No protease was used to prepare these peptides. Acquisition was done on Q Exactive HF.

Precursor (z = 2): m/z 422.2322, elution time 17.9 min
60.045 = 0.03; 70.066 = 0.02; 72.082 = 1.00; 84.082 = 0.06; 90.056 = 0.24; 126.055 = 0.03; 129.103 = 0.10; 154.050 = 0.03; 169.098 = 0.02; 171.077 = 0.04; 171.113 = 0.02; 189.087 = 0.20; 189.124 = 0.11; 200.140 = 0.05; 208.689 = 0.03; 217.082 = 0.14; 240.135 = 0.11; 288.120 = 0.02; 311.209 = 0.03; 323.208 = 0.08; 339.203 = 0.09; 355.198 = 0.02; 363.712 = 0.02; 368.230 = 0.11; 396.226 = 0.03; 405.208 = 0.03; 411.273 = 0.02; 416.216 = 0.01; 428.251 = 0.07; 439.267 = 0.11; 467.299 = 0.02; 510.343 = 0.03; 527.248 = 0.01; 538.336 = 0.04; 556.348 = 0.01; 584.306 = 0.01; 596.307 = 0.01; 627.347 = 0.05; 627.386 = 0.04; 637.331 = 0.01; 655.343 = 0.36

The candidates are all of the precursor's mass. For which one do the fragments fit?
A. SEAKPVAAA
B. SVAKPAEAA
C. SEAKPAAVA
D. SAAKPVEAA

SEAKPAAVA (C). Series b and y, matched ions: 7 for A, 1 for B, 10 for C and 1 for D.

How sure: very strong, 99%
Fragment matches: 60.045 (a1), 70.066 (imm P), 72.082 (imm V), 84.082 (imm K-NH3), 90.056 (y1), 169.098 (internal PA), 171.113 (y2-H2O), 189.087 (a2), 189.124 (y2), 200.140 (internal AK), 217.082 (b2), 240.135 (internal PAA), 288.120 (b3), 339.203 (internal PAAV), 368.230 (internal AKPA), 416.216 (b4), 428.251 (y5), 556.348 (y6), 584.306 (b6), 627.347 (a7), 627.386 (y7), 637.331 (b7-H2O), 655.343 (b7)